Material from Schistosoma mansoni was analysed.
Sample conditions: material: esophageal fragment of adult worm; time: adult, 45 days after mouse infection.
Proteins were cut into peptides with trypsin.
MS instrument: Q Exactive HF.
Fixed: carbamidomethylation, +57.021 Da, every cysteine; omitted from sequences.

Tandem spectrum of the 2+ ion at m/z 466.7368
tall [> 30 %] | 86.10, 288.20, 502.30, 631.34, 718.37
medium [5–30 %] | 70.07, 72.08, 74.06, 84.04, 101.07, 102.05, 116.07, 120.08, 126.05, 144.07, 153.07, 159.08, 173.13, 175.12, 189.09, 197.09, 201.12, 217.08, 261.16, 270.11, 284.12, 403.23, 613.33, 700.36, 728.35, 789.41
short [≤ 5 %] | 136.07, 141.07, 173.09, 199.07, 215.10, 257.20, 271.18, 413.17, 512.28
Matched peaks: y1 at 175.12, y2 at 288.20, y3 at 403.23, y4 at 502.30, y5 at 631.34, y6 at 718.37, y7 at 789.41, b1 at 144.07, b2 at 215.10, y2-NH3 at 271.18, y5-H2O at 613.33, y6-H2O at 700.36, b2-H2O at 197.09, b3-H2O at 284.12, b4-H2O at 413.17, a1 at 116.07, int(AS-H2O) at 141.07, int(AS) at 159.08, int(SE-CO) at 189.09, int(SE-H2O) at 199.07, int(SE) at 217.08, imm(V) at 72.08, imm(T) at 74.06, imm(E-H2O) at 84.04, imm(L/I) at 86.10, imm(E) at 102.05
ID: (ac)-TASEVDIR
Chance of being right: 0.99
Alternative assignments: none
Modifications: acetylation on the N-terminus | Chemical formula: C38H65N11O16 | Mass error: -2.2 ppm | Bonds covered: 7 of 7 | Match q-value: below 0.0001 | Organism: Schistosoma mansoni | Residues the ladder does not order: none